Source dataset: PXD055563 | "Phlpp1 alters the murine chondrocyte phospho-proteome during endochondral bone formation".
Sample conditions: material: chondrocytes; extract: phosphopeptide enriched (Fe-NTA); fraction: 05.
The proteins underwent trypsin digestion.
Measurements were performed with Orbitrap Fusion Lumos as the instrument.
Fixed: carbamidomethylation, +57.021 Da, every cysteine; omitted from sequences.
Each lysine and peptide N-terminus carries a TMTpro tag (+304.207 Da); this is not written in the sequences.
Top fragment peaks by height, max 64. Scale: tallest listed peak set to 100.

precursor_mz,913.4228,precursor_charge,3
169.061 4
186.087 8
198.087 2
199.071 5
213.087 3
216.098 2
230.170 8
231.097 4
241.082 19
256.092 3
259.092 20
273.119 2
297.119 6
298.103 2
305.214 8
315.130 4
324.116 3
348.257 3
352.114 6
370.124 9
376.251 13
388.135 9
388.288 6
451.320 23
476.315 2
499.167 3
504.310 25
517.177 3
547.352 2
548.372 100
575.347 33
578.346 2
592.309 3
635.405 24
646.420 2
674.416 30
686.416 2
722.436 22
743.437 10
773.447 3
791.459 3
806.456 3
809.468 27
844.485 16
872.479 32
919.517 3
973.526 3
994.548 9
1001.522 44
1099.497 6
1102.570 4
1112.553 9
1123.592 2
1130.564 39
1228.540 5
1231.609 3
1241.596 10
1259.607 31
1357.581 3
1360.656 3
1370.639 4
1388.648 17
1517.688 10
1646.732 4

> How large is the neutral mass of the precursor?
2737.247 Da, obtained as 3 × (m/z − 1.00728).

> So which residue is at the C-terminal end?
Residue: lysine (K).

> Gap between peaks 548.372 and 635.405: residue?
The step is 87.033; serine (S) has residue mass 87.032 and matches it.

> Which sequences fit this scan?
AQAVS(ph)EEEEEEEGQSSSPK (prob. 99%)

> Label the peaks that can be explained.
y2 = 548.372 | b7-H3PO4 = 1001.522 | b8-H3PO4 = 1130.564 | b3 = 575.347 | b6-H3PO4 = 872.479 | b9-H3PO4 = 1259.607 | b4 = 674.416 | y5 = 809.468 | b2 = 504.310 | y3 = 635.405 | y1 = 451.320 | y4 = 722.436 | internal EE = 259.092 | internal EE-H2O = 241.082 | b10-H3PO4 = 1388.648 | b1 = 376.251 | b5-H3PO4 = 743.437 | b11-H3PO4 = 1517.688 | y7 = 994.548 | internal EEE-H2O = 370.124 | internal EEE = 388.135 | internal GQ = 186.087 | tag ion = 305.214 | b7 = 1099.497 | internal EGQ-H2O = 297.119 | b8 = 1228.540 | internal EE-CO = 231.097 | b12-H3PO4 = 1646.732 | internal EGQ = 315.130 | b9 = 1357.581 | a1 = 348.257 | y5-H2O = 791.459 | y6-H2O = 919.517 | internal EEEE = 517.177 | internal QS-H2O = 198.087 | y8 = 1123.592 | a2 = 476.315 | a3 = 547.352 | a4 = 646.420 | internal QS = 216.098 | internal GQS = 273.119